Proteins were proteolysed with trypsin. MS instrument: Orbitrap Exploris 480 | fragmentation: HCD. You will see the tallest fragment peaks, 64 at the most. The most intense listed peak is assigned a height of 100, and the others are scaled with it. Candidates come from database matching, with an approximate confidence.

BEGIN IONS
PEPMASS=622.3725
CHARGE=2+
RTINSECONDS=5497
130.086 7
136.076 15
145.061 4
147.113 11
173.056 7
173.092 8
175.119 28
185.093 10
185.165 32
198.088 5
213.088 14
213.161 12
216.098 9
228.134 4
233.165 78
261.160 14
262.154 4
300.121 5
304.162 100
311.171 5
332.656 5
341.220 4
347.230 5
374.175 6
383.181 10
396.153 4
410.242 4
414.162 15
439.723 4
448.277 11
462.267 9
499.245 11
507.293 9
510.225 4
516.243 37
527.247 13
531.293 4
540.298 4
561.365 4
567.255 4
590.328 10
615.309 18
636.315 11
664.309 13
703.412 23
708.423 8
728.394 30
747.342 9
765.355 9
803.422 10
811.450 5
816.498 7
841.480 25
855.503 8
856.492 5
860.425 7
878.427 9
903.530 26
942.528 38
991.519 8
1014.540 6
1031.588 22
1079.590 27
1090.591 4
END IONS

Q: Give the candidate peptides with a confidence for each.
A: LVQSILQSISR - confident, 99%

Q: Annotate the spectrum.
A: 175.12: y1, 185.17: a2, 213.16: b2, 262.15: y2, 341.22: b3, 410.24: b4-H2O, 462.27: y4, 507.29: y9-H2O 2+, 590.33: y5, 703.41: y6, 816.50: y7, 903.53: y8, 1031.59: y9
Likely also present: LFPDSNLHTIIVPDER, charge 3, m/z 622.66; its peaks: 261.16: b2, 304.16: y2, 516.24: y4, 615.31: y5, 728.39: y6, 841.48: y7, 942.53: y8, 1079.59: y9